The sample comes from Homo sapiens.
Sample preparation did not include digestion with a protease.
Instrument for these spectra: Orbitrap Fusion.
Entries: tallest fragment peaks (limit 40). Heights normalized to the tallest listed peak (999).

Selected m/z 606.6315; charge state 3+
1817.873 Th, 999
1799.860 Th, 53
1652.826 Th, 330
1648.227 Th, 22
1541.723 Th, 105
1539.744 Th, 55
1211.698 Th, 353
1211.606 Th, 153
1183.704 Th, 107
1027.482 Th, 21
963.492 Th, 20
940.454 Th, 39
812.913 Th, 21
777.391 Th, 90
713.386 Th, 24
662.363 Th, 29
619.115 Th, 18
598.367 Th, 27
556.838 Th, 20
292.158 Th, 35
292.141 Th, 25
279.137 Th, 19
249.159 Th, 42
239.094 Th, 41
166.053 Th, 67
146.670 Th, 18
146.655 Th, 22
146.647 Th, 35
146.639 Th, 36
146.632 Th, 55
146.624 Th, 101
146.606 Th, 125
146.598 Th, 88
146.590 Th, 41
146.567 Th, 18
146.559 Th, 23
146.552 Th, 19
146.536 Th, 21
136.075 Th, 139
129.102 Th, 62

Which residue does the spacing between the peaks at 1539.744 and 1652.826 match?
Difference 113.082, in line with leucine or isoleucine (L/I) (residue mass 113.084).

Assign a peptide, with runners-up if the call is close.
YLKEQESYDNRLLM[+15.9949]
ID confidence: 99%

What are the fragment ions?
prec 1817.873, b13 1652.826, imm. Y 136.075, y12 1541.723, y6 777.391, y1 166.053, b12 1539.744, a2 249.159, y7 940.454, y5-CH4SO 598.367, y8 1027.482, y8-CH4SO 963.492, y2 279.137